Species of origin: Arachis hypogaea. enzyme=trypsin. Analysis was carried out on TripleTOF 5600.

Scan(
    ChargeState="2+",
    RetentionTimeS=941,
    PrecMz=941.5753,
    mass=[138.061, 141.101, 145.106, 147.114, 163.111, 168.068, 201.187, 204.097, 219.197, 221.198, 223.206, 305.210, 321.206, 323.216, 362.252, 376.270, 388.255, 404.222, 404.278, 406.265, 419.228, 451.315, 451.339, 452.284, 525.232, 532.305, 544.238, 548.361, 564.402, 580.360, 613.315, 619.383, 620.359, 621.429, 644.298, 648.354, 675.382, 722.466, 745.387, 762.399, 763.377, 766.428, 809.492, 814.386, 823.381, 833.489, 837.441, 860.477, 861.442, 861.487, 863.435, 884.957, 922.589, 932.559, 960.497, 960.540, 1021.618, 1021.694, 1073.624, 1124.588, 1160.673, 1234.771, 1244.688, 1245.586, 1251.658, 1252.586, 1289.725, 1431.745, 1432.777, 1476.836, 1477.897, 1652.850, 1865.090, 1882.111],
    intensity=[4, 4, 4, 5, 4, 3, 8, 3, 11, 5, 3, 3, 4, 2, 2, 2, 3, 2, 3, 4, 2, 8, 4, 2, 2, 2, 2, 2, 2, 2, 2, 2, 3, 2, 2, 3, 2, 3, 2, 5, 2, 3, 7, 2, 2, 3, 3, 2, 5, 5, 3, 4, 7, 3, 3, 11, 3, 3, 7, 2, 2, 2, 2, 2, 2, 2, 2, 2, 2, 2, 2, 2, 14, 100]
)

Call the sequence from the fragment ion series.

Precursor m/z = 941.5753, charge = 2+, neutral mass = 1881.136 Da.

y ladder, read from the C-terminal end, beginning with water plus a proton (19.018):
y1 451.315: +432.297 = K(+304.21)
y2 564.402: +113.087 = L/I
y3 621.429: +57.027 = G
y4 722.466: +101.037 = T
y5 809.492: +87.026 = S
y6 922.589: +113.097 = L/I
y(n) 1234.771: +312.182 = a stretch that the mass alone does not identify
Subtract the last y ion from the whole peptide (MH+): 647.37 = a stretch that the mass alone does not identify

With a proton (1.007) as the starting point, the b ladder from the N-terminus reads:
b1 406.265: +405.258 = T with the terminal +304.21
b(n) 648.354: +242.089 = a gap that fits N + Q (order open)
b(n) 762.399: +114.045 = N
b(n) 861.487: +99.088 = V
b(n) 960.540: +99.053 = V
b(n) 1073.624: +113.084 = L/I
b(n) 1160.673: +87.049 = S

What the steps support is [iTRAQ8plex]-T[242.089 Da]NVVLSTGLK[iTRAQ8plex]; they leave the rest open. Leu and Ile weigh the same, so both are written L.

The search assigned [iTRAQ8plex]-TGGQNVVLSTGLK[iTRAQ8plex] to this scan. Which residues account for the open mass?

242.089 Da is GGQ, whose residues add up to 242.102.
Total: 1881.114 Da calculated, 1881.136 Da from the precursor.

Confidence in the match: 99%
Matched peaks:
m/z 1882.111: precursor
m/z 960.540: b_7
m/z 451.315: y_1
m/z 922.589: y_6
m/z 1073.624: b_8
m/z 809.492: y_5
m/z 762.399: b_5
m/z 861.487: b_6
m/z 406.265: b_1
m/z 305.210: intact tag
m/z 648.354: b_4
m/z 932.559: precursor-18^2
m/z 722.466: y_4
m/z 1244.688: b_10-17
m/z 1234.771: y_9
m/z 1160.673: b_9
m/z 564.402: y_2
m/z 745.387: b_5-17
m/z 621.429: y_3